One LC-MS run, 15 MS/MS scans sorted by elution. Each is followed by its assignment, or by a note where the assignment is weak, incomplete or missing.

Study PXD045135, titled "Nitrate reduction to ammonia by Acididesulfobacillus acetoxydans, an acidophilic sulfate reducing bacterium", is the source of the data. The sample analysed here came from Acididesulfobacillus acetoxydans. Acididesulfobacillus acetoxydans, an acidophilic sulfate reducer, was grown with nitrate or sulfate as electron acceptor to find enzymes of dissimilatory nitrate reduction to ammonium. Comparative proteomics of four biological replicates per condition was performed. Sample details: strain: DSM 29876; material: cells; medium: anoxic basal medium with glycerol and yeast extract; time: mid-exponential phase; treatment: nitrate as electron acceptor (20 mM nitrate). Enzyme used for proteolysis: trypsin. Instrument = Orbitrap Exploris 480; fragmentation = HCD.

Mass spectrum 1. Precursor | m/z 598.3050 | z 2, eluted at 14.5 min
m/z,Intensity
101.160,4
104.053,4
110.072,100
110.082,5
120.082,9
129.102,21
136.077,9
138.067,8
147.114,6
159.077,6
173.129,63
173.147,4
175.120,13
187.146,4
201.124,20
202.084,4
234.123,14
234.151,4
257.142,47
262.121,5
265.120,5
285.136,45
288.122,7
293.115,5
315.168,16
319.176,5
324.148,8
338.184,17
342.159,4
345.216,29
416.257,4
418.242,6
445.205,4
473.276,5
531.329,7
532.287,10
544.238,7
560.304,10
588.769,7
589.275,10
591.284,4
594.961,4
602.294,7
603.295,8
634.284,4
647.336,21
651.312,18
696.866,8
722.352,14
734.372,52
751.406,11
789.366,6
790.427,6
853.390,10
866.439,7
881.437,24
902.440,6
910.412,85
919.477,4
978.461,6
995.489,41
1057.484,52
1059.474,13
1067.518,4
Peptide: SLNFSSSGAPTK
Reliability: firm
Modifications: none
Residues the ladder does not order: S1-L2, P10-T11
Fragment ions:
m/z 120.082: immonium F
m/z 129.102: y1-18
m/z 147.114: y1
m/z 173.129: a2
m/z 201.124: b2
m/z 315.168: b3
m/z 345.216: y3
m/z 416.257: y4
m/z 445.205: b4-17
m/z 473.276: y5
m/z 560.304: y6
m/z 647.336: y7
m/z 734.372: y8
m/z 881.437: y9
m/z 978.461: y10-17
m/z 995.489: y10

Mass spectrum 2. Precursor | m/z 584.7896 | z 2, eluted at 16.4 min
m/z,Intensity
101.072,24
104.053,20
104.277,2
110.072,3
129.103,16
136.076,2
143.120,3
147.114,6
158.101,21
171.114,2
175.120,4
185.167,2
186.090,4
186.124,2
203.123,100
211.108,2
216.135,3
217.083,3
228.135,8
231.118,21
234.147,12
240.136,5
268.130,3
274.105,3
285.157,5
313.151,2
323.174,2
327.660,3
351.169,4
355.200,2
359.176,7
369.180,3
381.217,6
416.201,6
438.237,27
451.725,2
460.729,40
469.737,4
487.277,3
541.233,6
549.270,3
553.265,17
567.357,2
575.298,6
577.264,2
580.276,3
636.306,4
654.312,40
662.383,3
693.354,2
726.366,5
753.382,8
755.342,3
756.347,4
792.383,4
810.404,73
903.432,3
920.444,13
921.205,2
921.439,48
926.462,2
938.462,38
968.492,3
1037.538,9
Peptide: MVQGVTDGFSK
Reliability: firm
Modifications: none
Residues the ladder does not order: none
Fragment ions:
m/z 101.072: immonium Q
m/z 104.053: immonium M
m/z 129.103: y1-18
m/z 147.114: y1
m/z 186.090: internal QG
m/z 203.123: a2
m/z 216.135: y2-18
m/z 217.083: internal TD
m/z 228.135: internal VQ
m/z 231.118: b2
m/z 234.147: y2
m/z 268.130: y5-18(2+)
m/z 274.105: internal TDG
m/z 285.157: internal VQG
m/z 327.660: y6(2+)
m/z 359.176: b3
m/z 381.217: y3
m/z 416.201: b4
m/z 438.237: y4
m/z 460.729: y9-18(2+)
m/z 469.737: y9(2+)
m/z 553.265: y5
m/z 636.306: y6-18
m/z 654.312: y6
m/z 753.382: y7
m/z 810.404: y8
m/z 920.444: y9-18
m/z 921.439: y9-17
m/z 938.462: y9
m/z 1037.538: y10

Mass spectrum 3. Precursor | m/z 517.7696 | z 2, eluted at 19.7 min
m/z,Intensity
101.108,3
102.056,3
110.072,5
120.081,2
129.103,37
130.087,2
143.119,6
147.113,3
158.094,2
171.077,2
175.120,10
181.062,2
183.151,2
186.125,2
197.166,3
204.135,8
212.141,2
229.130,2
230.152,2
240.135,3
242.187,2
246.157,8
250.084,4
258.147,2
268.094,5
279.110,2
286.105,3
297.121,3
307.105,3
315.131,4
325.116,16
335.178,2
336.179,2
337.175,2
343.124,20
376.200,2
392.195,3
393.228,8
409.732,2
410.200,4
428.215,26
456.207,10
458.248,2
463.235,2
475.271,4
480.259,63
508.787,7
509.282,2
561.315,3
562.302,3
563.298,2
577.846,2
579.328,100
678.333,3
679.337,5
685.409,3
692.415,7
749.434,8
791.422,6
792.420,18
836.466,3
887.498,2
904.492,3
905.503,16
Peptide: [-18.0106]-ESSGIVSFAR
Reliability: fair
Fragment ions:
m/z 102.056: immonium E
m/z 120.081: immonium F
m/z 158.094: y1-17
m/z 171.077: a2
m/z 175.120: y1
m/z 181.062: b2-18
m/z 229.130: y2-17
m/z 240.135: internal SGI-18
m/z 246.157: y2
m/z 258.147: internal SGI
m/z 268.094: b3-18
m/z 286.105: b3
m/z 315.131: a4
m/z 325.116: b4-18
m/z 343.124: b4
m/z 376.200: y3-17
m/z 393.228: y3
m/z 409.732: y8-18(2+)
m/z 428.215: a5
m/z 456.207: b5
m/z 463.235: y4-17
m/z 480.259: y4
m/z 561.315: y5-18
m/z 562.302: y5-17
m/z 579.328: y5
m/z 692.415: y6
m/z 749.434: y7
m/z 836.466: y8

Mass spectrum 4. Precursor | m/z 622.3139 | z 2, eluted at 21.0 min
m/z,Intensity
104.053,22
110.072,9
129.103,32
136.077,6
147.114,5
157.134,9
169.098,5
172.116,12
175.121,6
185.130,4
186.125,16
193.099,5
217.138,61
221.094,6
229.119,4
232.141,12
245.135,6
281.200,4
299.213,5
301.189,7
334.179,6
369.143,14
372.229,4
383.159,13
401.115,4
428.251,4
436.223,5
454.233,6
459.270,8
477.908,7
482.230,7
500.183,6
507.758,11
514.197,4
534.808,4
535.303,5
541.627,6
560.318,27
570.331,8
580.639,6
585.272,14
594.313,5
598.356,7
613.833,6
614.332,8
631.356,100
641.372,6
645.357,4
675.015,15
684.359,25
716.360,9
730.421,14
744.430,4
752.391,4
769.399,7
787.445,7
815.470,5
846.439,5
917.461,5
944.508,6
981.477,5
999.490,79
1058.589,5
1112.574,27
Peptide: MID[-18.0106]DGVATNLGR
Reliability: tentative
Could also be: MIDD[-18.0106]GVATNLGR, tentative
The peaks do not settle the modification site.
Fragment ions (top candidate):
m/z 104.053: immonium M
m/z 175.121: y1
m/z 217.138: a2
m/z 232.141: y2
m/z 245.135: b2
m/z 369.143: internal D[-18.0106]DGV
m/z 383.159: internal ID[-18.0106]DG
m/z 459.270: y4
m/z 514.197: b5
m/z 560.318: y5
m/z 614.332: y6-17
m/z 631.356: y6
m/z 730.421: y7
m/z 787.445: y8
m/z 981.477: y10-18
m/z 999.490: y10
m/z 1112.574: y11

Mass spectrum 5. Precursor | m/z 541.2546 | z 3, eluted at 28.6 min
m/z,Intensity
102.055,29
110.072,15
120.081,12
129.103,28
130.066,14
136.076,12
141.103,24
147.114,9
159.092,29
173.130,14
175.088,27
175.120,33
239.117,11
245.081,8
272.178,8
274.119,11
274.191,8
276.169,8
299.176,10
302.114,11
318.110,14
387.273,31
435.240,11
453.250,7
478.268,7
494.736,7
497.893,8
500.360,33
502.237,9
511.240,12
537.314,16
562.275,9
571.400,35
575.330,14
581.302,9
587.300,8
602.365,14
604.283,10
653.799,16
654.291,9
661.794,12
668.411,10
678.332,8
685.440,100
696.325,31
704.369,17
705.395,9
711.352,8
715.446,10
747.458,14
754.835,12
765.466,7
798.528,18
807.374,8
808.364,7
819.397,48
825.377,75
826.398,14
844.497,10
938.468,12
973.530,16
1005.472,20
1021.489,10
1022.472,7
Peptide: IWDWW[+15.9949]DENGKTR
Reliability: tentative
Could also be: IWDW[+15.9949]WDENGKTR, speculative
The peaks do not settle the modification site.
Fragment ions (top candidate):
m/z 102.055: immonium E
m/z 159.092: immonium W
m/z 175.120: y1
m/z 272.178: a2
m/z 276.169: y2
m/z 502.237: y8-18(2+)
m/z 511.240: y8(2+)
m/z 575.330: y5
m/z 604.283: y9(2+)
m/z 661.794: y10(2+)
m/z 704.369: y6
m/z 754.835: y11(2+)
m/z 819.397: y7
m/z 1021.489: y8

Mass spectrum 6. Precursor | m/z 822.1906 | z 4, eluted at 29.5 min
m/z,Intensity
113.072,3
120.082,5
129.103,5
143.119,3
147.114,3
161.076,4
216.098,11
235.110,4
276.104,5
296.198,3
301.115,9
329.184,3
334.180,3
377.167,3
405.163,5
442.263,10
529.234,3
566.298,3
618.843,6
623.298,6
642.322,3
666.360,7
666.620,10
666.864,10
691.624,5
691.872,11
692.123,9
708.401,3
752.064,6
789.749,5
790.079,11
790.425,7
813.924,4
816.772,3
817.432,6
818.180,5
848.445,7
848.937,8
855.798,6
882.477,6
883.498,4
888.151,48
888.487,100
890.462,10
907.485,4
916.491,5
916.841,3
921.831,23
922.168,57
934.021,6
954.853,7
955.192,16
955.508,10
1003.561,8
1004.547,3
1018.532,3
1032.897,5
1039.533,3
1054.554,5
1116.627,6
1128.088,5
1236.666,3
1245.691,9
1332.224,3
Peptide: GMSFVTPVVISNADKVAEMRPGDRPVVEAGR via the M+1 peak
Reliability: speculative
Could also be: GMSFVTPVVISN[+0.9840]ADKVAEMRPGDRPVVEAGR, speculative
A deamidated peptide is hard to tell from a heavier isotope of the unmodified one.
Fragment ions (top candidate):
m/z 120.082: immonium F
m/z 161.076: a2
m/z 276.104: b3
m/z 296.198: internal PVV
m/z 301.115: internal NAD
m/z 334.180: internal SFV
m/z 405.163: b4-18
m/z 442.263: y8(2+)
m/z 623.298: b6
m/z 752.064: y21(3+)
m/z 789.749: y22(3+)
m/z 790.079: y22(3+)+i
m/z 817.432: parent-18(4+)
m/z 855.798: y24(3+)
m/z 888.151: y25(3+)
m/z 888.487: y25(3+)+i
m/z 921.831: y26(3+)
m/z 922.168: y26(3+)+i
m/z 934.021: y17(2+)
m/z 954.853: y27(3+)
m/z 955.192: y27(3+)+i
m/z 1018.532: b29(3+)
m/z 1032.897: y29(3+)

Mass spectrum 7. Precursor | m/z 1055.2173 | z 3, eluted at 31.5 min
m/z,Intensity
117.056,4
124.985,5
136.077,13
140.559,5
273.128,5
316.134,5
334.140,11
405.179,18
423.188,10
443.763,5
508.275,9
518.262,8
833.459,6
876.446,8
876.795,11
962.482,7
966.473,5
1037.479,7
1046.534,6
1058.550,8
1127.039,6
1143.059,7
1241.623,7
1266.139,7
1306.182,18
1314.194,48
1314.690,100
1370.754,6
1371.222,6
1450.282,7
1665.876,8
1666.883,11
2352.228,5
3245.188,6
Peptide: YTSALPNQGDLSLHPIGTGPFMFKEWKK via the M+1 peak
Reliability: speculative
Could also be: YTSALPN[+0.9840]QGDLSLHPIGTGPFMFKEWKK, speculative; YTSALPNQ[+0.9840]GDLSLHPIGTGPFMFKEWKK, speculative
Fragment ions (top candidate):
m/z 136.077: immonium Y
m/z 334.140: b3-18
m/z 405.179: b4-18
m/z 423.188: b4
m/z 518.262: b5-18
m/z 833.459: y14(2+)
m/z 1314.194: y23(2+)
m/z 1314.690: y23(2+)+i
m/z 1665.876: y14
m/z 1666.883: y14+i

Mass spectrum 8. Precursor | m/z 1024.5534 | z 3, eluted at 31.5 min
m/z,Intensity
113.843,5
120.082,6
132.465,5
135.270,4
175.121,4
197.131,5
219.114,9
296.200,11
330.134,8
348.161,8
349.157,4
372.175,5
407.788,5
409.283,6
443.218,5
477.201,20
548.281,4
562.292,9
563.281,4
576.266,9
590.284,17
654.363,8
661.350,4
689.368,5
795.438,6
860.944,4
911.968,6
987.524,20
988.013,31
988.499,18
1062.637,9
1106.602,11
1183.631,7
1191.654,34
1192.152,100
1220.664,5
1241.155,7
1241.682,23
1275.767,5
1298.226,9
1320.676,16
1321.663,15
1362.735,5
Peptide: FAEEIVPVVIPQ[+0.9840]KKGDPVVFSQDEFPR
Reliability: tentative
Could also be: FAEEIVPVVIPQKKGDPVVFSQ[+0.9840]DEFPR, speculative
The peaks do not settle the modification site.
Fragment ions (top candidate):
m/z 120.082: immonium F
m/z 175.121: y1
m/z 197.131: internal VP
m/z 219.114: b2
m/z 296.200: internal VPV
m/z 330.134: internal AEE
m/z 348.161: b3
m/z 409.283: internal IVPV
m/z 443.218: internal AEEI
m/z 477.201: b4
m/z 548.281: y4
m/z 562.292: a5
m/z 590.284: b5
m/z 689.368: b6
m/z 988.013: y17(2+)
m/z 1183.631: y21-17(2+)
m/z 1192.152: y21(2+)
m/z 1241.682: y22(2+)
m/z 1298.226: y23(2+)
m/z 1320.676: y11
m/z 1362.735: y24(2+)

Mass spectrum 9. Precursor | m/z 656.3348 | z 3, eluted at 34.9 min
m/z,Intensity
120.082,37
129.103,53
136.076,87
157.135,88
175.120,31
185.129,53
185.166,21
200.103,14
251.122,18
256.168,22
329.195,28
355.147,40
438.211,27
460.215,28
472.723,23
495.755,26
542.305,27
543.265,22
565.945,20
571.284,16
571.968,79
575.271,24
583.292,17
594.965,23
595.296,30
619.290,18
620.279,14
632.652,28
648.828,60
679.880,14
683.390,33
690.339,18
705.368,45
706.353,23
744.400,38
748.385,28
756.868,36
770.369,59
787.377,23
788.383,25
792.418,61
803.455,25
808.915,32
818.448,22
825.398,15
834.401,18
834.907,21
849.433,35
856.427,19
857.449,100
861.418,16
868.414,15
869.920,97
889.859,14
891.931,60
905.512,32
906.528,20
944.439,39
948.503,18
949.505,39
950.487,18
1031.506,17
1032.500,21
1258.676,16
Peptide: ALAQATDLPVMLYNVPGR with a calcium ion in place of two protons (+37.947 Da); the site is not settled
Reliability: good
Fragment ions:
m/z 136.076: immonium Y
m/z 157.135: a2
m/z 175.120: y1
m/z 185.129: b2
m/z 256.168: b3
m/z 329.195: y3
m/z 542.305: y5
m/z 632.652: y17(3+)
m/z 705.368: y6
m/z 706.353: y12(2+)
m/z 756.868: y13(2+)
m/z 818.448: y7
m/z 856.427: y15(2+)
m/z 891.931: y16(2+)
m/z 949.505: y8
m/z 1258.676: y11

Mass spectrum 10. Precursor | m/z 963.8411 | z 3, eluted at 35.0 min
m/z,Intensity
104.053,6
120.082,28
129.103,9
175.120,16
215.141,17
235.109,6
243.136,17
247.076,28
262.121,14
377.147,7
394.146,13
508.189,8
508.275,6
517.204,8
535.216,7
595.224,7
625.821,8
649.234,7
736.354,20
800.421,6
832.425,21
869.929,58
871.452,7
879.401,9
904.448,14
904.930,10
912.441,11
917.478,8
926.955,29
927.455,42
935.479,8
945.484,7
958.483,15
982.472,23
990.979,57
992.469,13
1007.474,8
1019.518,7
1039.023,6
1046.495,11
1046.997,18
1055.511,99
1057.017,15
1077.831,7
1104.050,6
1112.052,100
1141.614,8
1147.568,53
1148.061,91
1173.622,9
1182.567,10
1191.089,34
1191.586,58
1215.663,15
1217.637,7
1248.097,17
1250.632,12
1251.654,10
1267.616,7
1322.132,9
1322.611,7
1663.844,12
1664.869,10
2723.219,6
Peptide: EILTSPDSVLGLPTGGTPVGM[+15.9949]YHYLVR via the M+1 peak
Reliability: tentative
Fragment ions:
m/z 104.053: immonium M
m/z 175.120: y1
m/z 215.141: a2
m/z 243.136: b2
m/z 625.821: y10(2+)
m/z 800.421: y15-64(2+)
m/z 832.425: y15(2+)
m/z 917.478: y17(2+)
m/z 1250.632: y10
m/z 1663.844: y15

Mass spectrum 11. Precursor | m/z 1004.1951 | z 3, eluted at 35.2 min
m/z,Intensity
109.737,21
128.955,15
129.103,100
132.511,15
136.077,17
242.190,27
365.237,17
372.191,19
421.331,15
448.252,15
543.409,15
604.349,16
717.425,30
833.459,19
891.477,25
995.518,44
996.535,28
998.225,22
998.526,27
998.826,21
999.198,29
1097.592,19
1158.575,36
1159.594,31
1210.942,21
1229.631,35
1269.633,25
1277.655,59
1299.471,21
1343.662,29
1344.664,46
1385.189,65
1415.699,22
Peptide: LKSQPDDVTLKEQLAN[+0.9840]AYYDLGVTATR
Reliability: good
Modifications: deamidation on N16
Residues the ladder does not order: L1-K2, S3-Q4, P5-L10, K11-L14, Y19-D20, G22-V23, T24-R27
Fragment ions:
m/z 136.077: immonium Y
m/z 242.190: b2
m/z 448.252: y4
m/z 604.349: y6
m/z 717.425: y7
m/z 891.477: b16(2+)
m/z 995.518: y9
m/z 998.526: parent-17(3+)
m/z 1097.592: b10
m/z 1158.575: y10
m/z 1229.631: y11
m/z 1277.655: y23(2+)
m/z 1344.664: y12
m/z 1385.189: y25(2+)
m/z 1415.699: y13

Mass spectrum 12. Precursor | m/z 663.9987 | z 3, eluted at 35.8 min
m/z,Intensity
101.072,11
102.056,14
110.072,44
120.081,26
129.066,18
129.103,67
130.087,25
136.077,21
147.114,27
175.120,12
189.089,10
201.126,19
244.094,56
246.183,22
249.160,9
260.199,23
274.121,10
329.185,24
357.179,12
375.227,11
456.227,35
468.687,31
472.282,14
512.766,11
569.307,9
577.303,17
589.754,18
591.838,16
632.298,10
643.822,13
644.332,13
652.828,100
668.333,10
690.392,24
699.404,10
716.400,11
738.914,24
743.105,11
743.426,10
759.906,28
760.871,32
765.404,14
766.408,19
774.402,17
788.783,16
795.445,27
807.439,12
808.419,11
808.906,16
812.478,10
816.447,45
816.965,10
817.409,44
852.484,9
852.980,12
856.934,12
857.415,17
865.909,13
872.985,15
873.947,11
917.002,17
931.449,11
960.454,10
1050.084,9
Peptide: AGDIITDPDIEILNPDLK with a calcium ion in place of two protons (+37.947 Da) (unlocalised)
Reliability: good
Fragment ions:
m/z 101.072: a2
m/z 129.066: b2
m/z 129.103: y1-18
m/z 130.087: y1-17
m/z 147.114: y1
m/z 244.094: b3
m/z 260.199: y2
m/z 329.185: a4
m/z 357.179: b4
m/z 375.227: y3
m/z 472.282: y4
m/z 569.307: y5-17
m/z 643.822: y11-18(2+)
m/z 652.828: y11(2+)
m/z 668.333: b7-18
m/z 699.404: y6
m/z 760.871: y13(2+)
m/z 808.906: y14-17(2+)
m/z 812.478: y7
m/z 817.409: y14(2+)
m/z 873.947: y15(2+)
m/z 931.449: y16(2+)

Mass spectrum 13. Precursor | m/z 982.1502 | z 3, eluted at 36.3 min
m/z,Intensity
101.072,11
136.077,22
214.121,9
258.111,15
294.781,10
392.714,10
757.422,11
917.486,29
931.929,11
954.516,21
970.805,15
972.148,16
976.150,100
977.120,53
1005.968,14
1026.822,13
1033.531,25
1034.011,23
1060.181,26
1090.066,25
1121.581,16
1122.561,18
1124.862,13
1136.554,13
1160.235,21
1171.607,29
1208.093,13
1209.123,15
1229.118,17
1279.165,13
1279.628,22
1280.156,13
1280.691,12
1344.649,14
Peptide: unknown

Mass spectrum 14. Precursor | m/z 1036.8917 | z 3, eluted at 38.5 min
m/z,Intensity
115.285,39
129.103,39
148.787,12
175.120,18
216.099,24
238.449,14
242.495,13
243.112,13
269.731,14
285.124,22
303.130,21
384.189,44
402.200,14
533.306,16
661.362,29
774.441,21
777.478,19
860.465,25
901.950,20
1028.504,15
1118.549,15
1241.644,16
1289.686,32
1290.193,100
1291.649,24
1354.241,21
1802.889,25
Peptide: SQSVKPPELVIKPVQN[+0.9840]DMEVDIPEFLR
Reliability: tentative
Could also be: SQSVKPPELVIKPVQ[+0.9840]NDMEVDIPEFLR, speculative
The peaks do not settle the modification site.
Fragment ions (top candidate):
m/z 175.120: y1
m/z 216.099: b2
m/z 285.124: b3-18
m/z 303.130: b3
m/z 384.189: b4-18
m/z 402.200: b4
m/z 533.306: b10(2+)
m/z 661.362: y5
m/z 774.441: y6
m/z 901.950: y15(2+)
m/z 1241.644: y21(2+)
m/z 1290.193: y22(2+)
m/z 1354.241: y23(2+)
m/z 1802.889: y15

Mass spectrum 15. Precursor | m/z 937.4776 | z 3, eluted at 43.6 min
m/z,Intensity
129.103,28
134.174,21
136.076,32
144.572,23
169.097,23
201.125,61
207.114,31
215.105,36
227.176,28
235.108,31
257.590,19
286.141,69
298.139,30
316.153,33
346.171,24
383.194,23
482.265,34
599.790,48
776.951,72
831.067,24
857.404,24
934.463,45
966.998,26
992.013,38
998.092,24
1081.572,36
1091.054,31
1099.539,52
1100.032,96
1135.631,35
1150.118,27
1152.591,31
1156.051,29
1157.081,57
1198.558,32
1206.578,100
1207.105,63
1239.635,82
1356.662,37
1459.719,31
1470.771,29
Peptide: VDALTITDNPGGNPAISADYLGMEILK with a sodium ion in place of a proton (+21.982 Da); the site is not settled
Reliability: tentative
Fragment ions:
m/z 129.103: y1-18
m/z 136.076: immonium Y
m/z 215.105: b2
m/z 286.141: b3
m/z 482.265: b5-18
m/z 1081.572: y9
m/z 1099.539: y21(2+)
m/z 1100.032: y21(2+)+i
m/z 1152.591: y10
m/z 1156.051: y22(2+)
m/z 1206.578: y23(2+)
m/z 1239.635: y11